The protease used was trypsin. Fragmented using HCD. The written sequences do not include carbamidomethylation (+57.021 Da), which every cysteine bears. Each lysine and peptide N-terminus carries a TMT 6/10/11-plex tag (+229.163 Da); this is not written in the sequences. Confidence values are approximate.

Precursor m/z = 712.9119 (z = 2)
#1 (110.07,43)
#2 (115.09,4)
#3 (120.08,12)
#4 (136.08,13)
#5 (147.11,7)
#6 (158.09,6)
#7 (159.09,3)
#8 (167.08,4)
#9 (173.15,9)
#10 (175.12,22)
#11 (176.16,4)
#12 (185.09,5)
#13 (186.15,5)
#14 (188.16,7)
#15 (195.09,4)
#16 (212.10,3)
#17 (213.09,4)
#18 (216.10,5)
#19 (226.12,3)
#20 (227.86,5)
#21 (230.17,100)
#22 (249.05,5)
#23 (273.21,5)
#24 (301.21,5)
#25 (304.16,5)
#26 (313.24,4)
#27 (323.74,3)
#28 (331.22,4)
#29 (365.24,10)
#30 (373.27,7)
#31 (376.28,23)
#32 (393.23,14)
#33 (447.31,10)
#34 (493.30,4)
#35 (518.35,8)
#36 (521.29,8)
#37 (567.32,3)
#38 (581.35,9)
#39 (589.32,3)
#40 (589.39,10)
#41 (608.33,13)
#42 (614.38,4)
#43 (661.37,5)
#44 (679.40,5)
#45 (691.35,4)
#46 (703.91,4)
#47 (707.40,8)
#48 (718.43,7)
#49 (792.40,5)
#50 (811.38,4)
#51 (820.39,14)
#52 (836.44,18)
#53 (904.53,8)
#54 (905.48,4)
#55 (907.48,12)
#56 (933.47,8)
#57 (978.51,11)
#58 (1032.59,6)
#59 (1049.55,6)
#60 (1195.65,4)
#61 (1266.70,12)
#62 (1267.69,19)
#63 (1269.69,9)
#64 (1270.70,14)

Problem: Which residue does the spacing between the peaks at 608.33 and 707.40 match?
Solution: Measured gap 99.07 versus residue mass 99.07: a match to valine (V).

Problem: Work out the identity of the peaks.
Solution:
376.28 → y1+ +K
447.31 → y2+ +A
518.35 → y3+ +A
589.39 → y4+ +A
718.43 → y5+ +E
904.53 → y7+ +SV
1032.59 → y8+ +Q
393.23 → b1+ +Y
521.29 → b2+ +Q
608.33 → b3+ +S
707.40 → b4+ +V
836.44 → b5+ +E
907.48 → b6+ +A
978.51 → b7+ +A
1049.55 → b8+ +A
365.24 → a1+
493.30 → a2+
679.40 → a4+
703.91 → precursor-H2O++
136.08 → Y immonium
230.17 → cleaved tag

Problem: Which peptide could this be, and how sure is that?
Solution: YQSVEAAAK
Assignment confidence: almost certain

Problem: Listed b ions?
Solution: b1, b2, b3, b4, b5, b6, b7 and b8.

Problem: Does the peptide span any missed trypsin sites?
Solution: None were missed.

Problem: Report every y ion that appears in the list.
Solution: y1, y2, y3, y4, y5, y7 and y8.

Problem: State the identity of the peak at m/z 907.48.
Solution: The m/z 907.48 peak is b6+, meaning the first 6 residues (YQSVEA), charge 1+.